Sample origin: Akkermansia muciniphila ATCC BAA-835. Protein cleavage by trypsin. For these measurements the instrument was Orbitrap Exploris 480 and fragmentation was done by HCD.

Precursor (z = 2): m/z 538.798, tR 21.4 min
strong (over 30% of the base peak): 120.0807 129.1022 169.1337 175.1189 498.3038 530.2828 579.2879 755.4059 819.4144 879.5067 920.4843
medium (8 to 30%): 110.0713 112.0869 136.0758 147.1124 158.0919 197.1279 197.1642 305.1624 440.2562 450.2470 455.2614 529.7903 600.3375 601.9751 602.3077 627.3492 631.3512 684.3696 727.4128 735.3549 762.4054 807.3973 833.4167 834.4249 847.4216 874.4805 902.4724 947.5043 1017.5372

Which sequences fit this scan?
1) RLLDEGAFR	99%

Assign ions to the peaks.
175.1189 y1 | 450.2470 y4 | 579.2879 y5 | 807.3973 y7 | 920.4843 y8 | 498.3038 b4 | 627.3492 b5 | 684.3696 b6 | 755.4059 b7 | 902.4724 b8 | 158.0919 y1-NH3 | 305.1624 y2-NH3 | 727.4128 a7 | 874.4805 a8 | 529.7903 precursor-H2O++ | 530.2828 precursor-NH3++ | 112.0869 R-NH3 immonium | 120.0807 F immonium

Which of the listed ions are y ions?
y1, y4, y5, y7 and y8.

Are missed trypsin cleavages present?
1: after R1.